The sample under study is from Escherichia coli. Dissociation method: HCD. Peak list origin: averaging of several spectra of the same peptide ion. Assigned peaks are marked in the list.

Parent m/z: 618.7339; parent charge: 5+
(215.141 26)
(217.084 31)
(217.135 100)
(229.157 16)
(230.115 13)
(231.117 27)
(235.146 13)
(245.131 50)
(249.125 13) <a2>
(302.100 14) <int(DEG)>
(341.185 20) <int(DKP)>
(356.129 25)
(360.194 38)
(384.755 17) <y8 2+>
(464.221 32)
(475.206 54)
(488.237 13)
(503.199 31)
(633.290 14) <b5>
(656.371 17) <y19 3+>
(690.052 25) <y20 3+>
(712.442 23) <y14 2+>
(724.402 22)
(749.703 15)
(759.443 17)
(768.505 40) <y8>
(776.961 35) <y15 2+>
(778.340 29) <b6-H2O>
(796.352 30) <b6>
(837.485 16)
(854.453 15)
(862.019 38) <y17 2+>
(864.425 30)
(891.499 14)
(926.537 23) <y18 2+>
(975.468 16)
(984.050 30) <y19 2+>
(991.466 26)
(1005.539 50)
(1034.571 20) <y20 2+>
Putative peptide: EFLENYLLTDEGLEAVNKDKPLGAVALK (confidence 0.90)
Formula: C140H225N33O45 | Monoisotopic mass: 3088.6332 Da | Share of listed intensity explained: 36% | Protein: Maltose/maltodextrin-binding periplasmic protein (malE, P0AEX9) | Protein positions: 304-331